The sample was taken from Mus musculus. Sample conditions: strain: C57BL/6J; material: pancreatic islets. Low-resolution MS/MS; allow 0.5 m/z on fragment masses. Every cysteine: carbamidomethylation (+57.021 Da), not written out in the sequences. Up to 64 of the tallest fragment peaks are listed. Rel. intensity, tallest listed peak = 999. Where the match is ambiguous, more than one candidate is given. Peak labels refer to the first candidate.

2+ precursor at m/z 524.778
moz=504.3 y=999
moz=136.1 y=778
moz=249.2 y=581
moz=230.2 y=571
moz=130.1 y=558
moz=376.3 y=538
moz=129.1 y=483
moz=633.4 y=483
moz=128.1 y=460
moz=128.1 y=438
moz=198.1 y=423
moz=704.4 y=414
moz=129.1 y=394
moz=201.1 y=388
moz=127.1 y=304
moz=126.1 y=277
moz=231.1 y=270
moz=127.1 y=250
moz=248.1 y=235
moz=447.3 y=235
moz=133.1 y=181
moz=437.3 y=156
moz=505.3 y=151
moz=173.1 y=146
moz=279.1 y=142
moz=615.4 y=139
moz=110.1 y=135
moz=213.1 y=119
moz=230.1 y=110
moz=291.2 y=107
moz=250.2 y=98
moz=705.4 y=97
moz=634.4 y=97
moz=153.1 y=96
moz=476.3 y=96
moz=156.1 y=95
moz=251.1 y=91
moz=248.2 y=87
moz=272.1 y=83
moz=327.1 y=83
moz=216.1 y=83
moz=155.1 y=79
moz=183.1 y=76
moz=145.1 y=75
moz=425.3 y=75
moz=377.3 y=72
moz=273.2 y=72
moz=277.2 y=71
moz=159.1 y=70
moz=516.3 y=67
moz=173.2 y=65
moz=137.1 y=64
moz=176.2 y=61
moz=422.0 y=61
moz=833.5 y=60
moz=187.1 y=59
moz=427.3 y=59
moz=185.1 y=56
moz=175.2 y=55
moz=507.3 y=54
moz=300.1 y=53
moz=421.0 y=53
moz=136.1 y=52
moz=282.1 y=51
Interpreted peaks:
175.2	y(1)
201.1	b(2)
504.3	b(4)
633.4	b(5)
704.4	b(6)
327.1	y(3)-18
183.1	b(2)-18
615.4	b(5)-18
173.1	a(2)
505.3	b(4) M+1
634.4	b(5) M+1
705.4	b(6) M+1
Sequence: EARFQ(deam)AVAR (35%)
Neutral mass: 1047.541 Da